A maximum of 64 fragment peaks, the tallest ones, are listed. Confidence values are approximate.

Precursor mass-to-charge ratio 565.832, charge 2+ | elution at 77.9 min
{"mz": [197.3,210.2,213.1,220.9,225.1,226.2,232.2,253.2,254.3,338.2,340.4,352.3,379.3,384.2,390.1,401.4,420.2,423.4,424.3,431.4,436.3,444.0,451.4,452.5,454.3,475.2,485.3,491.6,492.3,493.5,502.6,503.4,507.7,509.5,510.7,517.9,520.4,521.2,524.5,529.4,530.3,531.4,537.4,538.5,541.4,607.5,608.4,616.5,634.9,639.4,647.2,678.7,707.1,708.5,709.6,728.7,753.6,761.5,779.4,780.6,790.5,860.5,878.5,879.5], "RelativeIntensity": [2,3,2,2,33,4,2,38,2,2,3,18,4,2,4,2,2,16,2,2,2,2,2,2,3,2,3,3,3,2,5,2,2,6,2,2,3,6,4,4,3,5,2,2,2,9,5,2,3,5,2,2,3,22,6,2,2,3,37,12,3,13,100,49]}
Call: [Delta:H(2)C(2)]-IIVATDLFGR
Confidence: 0.80
Also possible: other [0.20]
Neutral mass: 1129.649 Da
Explained peaks: 225.1 = a(2) | 232.2 = y(2) | 253.2 = b(2) | 352.3 = b(3) | 379.3 = y(3) | 423.4 = b(4) | 424.3 = b(4) M+1 | 492.3 = y(4) | 524.5 = b(5) | 607.5 = y(5) | 608.4 = y(5) M+1 | 639.4 = b(6) | 708.5 = y(6) | 709.6 = y(6) M+1 | 761.5 = y(7)-H2O | 779.4 = y(7) | 860.5 = y(8)-H2O | 878.5 = y(8) | 879.5 = y(8) M+1

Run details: Biological source: Trypanosoma cruzi Dm28c. The study looks for protein interactors of the mRNA export factors TcSub2 and TceIF4AIII in Trypanosoma cruzi, to find new parts of the trypanosome mRNA maturation and export machinery. Each bait purification is paired with a wild-type control purification. Conditions of this sample: strain: Dm28c; treatment: pull-down bait TcSub2. Enzymatic digestion was performed using trypsin. The instrument was LTQ Orbitrap XL ETD. Low-resolution MS/MS; allow 0.5 m/z on fragment masses.